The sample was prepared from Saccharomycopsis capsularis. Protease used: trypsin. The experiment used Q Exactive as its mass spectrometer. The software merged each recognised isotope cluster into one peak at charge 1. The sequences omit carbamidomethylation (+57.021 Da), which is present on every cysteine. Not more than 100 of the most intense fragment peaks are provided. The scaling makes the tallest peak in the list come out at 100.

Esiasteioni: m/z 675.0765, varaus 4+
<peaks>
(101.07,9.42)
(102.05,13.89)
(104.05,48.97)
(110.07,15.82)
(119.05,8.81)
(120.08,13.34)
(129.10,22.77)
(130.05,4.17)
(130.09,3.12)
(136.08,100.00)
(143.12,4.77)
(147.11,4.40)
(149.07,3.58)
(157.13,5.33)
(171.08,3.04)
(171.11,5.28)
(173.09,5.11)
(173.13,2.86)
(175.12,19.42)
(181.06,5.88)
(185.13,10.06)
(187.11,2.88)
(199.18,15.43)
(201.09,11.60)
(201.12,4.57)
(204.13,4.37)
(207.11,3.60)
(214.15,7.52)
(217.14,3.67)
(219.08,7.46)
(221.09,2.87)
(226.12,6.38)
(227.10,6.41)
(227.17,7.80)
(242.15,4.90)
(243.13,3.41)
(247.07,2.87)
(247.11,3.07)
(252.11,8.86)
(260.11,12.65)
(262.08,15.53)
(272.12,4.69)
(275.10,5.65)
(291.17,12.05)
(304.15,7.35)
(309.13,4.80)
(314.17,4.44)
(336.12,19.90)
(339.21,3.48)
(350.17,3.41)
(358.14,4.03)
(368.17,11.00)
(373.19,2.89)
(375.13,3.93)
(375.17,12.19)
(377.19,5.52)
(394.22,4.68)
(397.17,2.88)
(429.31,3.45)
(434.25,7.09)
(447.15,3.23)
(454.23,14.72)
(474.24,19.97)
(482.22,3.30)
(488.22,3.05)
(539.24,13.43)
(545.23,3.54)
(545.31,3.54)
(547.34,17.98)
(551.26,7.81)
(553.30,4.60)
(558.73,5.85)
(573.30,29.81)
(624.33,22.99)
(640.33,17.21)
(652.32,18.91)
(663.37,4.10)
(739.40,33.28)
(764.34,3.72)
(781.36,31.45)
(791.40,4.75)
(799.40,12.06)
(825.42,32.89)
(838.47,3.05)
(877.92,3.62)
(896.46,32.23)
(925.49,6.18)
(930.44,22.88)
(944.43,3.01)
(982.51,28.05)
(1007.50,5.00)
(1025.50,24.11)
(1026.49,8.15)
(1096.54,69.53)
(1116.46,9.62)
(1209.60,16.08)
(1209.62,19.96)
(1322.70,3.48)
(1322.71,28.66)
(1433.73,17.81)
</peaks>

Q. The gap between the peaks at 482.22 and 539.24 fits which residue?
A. Subtraction gives 57.02, which matches the residue mass of glycine (G) (57.02).

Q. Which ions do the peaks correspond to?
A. y(1)+ +R (175.12) | y(3)+ +MK (434.25) | y(4)+ +I (547.34) | y(6)+ +YD (825.42) | y(7)+ +A (896.46) | y(8)+ +E (1025.50) | y(9)+ +A (1096.54) | y(10)+ +I (1209.62) | y(11)+ +L (1322.71) | y(13)++ +MQ (791.40) | b(3)+ +MVH (368.17) | b(4)+ +N (482.22) | b(5)+ +G (539.24) | b(6)+ +I (652.32) | b(7)+ +E (781.36) | b(8)+ +Y (944.43) | b(10)+ +GD (1116.46) | b(10)++ (558.73) | y(8)-H2O+ (1007.50) | y(12)-NH3+ (1433.73) | b(3)-H2O+ (350.17) | b(7)-NH3+ (764.34) | a(6)+ (624.33) | int. GI-CO (143.12) | int. IA-CO (157.13) | int. GI (171.11) | int. AE-CO (173.09) | int. IA (185.13) | int. LI-CO (199.18) | int. AE (201.09) | int. QL-CO (214.15) | int. DM-CO (219.08) | int. YG (221.09) | int. LI (227.17) | int. QL (242.15) | int. IE (243.13) | int. DM (247.07) | int. HN (252.11) | int. MQ (260.11) | int. AEA (272.12) | int. HNG (309.13) | int. IAE (314.17) | int. YGD (336.12) | int. MQL (373.19) | int. DMQ (375.13) | int. DMQL (488.22) | imm(Q) (101.07) | imm(E) (102.05) | imm(M) (104.05) | imm(H) (110.07) | imm(Y) (136.08)

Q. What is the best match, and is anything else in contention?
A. MVHNGIEYGDMQLIAEAYDIMKR (confident)